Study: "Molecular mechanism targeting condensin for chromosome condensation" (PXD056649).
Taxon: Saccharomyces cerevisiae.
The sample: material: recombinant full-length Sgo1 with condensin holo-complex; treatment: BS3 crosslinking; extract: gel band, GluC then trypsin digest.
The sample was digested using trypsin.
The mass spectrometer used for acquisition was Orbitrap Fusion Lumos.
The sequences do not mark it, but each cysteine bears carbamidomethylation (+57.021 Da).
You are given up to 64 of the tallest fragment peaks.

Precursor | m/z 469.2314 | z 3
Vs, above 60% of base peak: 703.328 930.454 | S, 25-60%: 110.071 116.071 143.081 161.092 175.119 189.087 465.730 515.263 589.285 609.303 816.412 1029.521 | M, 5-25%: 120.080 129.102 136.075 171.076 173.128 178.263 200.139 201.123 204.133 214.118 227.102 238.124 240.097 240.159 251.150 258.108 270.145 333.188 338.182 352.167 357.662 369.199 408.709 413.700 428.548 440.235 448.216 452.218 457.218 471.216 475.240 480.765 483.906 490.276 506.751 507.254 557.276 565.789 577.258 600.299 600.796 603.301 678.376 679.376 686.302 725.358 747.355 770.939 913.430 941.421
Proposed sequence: STSTVNLNNHYR
Probability: 99%
Lower-ranked matches: none in contention
Monoisotopic mass: 1404.6746 Da
Precursor mass error: -1.6 ppm
Intensity explained: 67%
Bond coverage: 10 of 11
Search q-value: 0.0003
Source protein: Serine/threonine-protein kinase HRK1 (HRK1, Q08732)
Protein's organism: Saccharomyces cerevisiae
Order not shown by the fragments: S1-T2
Peaks accounted for: 930.45 -> y7 | 703.33 -> y5 | 161.09 -> a2 | 189.09 -> b2 | 465.73 -> y7 2+ | 816.41 -> y6 | 609.30 -> y10 2+ | 175.12 -> y1 | 515.26 -> y8 2+ | 1029.52 -> y8 | 589.29 -> y4 | 110.07 -> imm H | 171.08 -> b2-H2O | 338.18 -> y2 | 565.79 -> y9 2+ | 173.13 -> int(TV-CO) | 913.43 -> b9-H2O | 457.22 -> y7-NH3 2+ | 475.24 -> y3 | 408.71 -> y6 2+ | 600.80 -> y10-NH3 2+ | 507.25 -> y8-NH3 2+ isotope | 136.08 -> imm Y | 258.11 -> b3-H2O | 600.30 -> y10-H2O 2+ | 506.75 -> y8-NH3 2+ | 686.30 -> y5-NH3 | 214.12 -> int(VN) | 201.12 -> int(TV) | 238.12 -> y3 2+ | 557.28 -> y9-NH3 2+ | 352.17 -> y5 2+